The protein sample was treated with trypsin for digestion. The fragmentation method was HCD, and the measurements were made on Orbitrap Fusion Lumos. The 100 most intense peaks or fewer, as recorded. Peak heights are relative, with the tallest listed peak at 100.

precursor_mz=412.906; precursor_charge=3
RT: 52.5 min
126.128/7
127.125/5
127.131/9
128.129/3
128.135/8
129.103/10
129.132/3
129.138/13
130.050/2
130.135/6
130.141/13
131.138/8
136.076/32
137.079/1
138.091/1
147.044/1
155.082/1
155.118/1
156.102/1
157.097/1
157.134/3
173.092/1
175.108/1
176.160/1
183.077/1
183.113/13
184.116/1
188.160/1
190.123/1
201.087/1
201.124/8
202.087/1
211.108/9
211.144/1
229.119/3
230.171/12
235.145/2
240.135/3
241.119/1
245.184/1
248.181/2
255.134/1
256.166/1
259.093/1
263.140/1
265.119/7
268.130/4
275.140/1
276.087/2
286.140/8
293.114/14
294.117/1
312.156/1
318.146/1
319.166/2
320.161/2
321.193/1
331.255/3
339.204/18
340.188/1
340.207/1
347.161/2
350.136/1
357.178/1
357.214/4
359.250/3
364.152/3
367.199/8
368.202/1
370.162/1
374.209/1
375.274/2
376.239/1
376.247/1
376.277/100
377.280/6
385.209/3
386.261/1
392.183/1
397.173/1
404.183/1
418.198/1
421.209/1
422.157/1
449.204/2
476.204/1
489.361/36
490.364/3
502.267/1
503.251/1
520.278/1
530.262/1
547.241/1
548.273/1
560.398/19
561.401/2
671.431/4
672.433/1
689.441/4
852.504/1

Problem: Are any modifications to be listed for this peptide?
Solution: Reportable modification: yes; a TMT 6/10/11-plex tag on K9.

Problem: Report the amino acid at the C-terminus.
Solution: It is lysine (K).

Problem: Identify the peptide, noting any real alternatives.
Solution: EVGVYEALK(tmt) 99%

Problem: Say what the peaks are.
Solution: [(376.277, "y(1)"), (489.361, "y(2)"), (136.076, "imm(Y)"), (560.398, "y(3)"), (293.114, "YE internal"), (129.138, "tag reporter"), (130.141, "tag reporter"), (230.171, "tag ion"), (129.103, "VG-CO internal"), (211.108, "b(2)-H2O"), (127.131, "tag reporter"), (201.124, "a(2)"), (367.199, "b(4)-H2O"), (128.135, "tag reporter"), (131.138, "tag reporter"), (286.140, "b(3)"), (265.119, "YE-CO internal"), (126.128, "tag reporter"), (377.280, "y(1) 13C"), (130.135, "tag reporter"), (127.125, "tag reporter"), (268.130, "b(3)-H2O"), (689.441, "y(4)"), (671.431, "y(4)-H2O"), (357.214, "a(4)"), (490.364, "y(2) 13C"), (364.152, "YEA internal"), (128.129, "tag reporter"), (229.119, "b(2)"), (385.209, "b(4)"), (129.132, "tag reporter"), (359.250, "y(1)-NH3"), (320.161, "GVY internal"), (449.204, "GVYE internal"), (561.401, "y(3) 13C"), (235.145, "VY-CO internal"), (256.166, "VGV internal"), (157.097, "VG internal"), (201.087, "EA internal"), (137.079, "imm(Y) 13C"), (392.183, "VYE internal"), (520.278, "a(5)"), (530.262, "b(5)-H2O"), (263.140, "VY internal"), (245.184, "y(2)^2"), (294.117, "YE internal 13C"), (173.092, "EA-CO internal"), (548.273, "b(5)"), (183.077, "EA-H2O internal"), (852.504, "y(5)"), (368.202, "b(4)-H2O 13C"), (672.433, "y(4)-H2O 13C")]

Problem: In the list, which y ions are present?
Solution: y1, y2, y3, y4 and y5.

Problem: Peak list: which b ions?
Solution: b2, b3, b4 and b5.

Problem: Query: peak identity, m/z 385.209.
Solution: m/z 385.209 = b(4); the first 4 residues (EVGV), charge 1+.